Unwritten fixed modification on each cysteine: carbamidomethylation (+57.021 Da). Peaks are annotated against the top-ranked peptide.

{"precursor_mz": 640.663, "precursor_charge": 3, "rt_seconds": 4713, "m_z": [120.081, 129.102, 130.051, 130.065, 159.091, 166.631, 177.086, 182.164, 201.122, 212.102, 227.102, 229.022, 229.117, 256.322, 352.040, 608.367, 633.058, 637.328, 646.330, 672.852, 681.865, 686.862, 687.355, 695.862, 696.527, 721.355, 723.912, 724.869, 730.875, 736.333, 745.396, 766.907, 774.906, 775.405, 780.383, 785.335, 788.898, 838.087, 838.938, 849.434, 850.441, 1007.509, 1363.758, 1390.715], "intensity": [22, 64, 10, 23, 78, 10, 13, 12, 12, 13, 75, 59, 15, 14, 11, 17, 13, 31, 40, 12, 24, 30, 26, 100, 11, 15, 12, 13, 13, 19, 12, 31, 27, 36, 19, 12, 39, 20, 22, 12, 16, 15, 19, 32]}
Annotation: 120.081 F immonium | 159.091 W immonium | 201.122 internal VT | 227.102 y2-H2O+ | 229.117 internal VE | 637.328 y11++ | 646.330 b12++ | 672.852 y12++ | 686.862 b13-H2O++ | 687.355 b13-NH3++ | 695.862 b13++ | 774.906 y14++ | 775.405 y14++ M+1 | 780.383 b14-NH3++ | 788.898 b14++ | 1390.715 b13+
Best candidate: KGWFGARVTNSSVWVEP
Posterior probability: 0.90
Mods: none
Elemental formula: C89H130N24O24
Calculated monoisotopic mass: 1918.9690 Da
Bond coverage: 6 of 16
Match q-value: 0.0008
Protein match: F-box only protein 2 (FBXO2, Q9UK22)
Species: Homo sapiens

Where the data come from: Organism(s): Homo sapiens. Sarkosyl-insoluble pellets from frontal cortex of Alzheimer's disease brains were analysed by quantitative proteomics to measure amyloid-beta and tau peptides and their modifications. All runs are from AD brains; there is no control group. Sample details: material: frontal cortex; clinical group: Alzheimer's disease. The enzyme used for digestion was Lys-N. The peptide ions were fragmented by HCD; the mass spectrometer was Orbitrap Eclipse.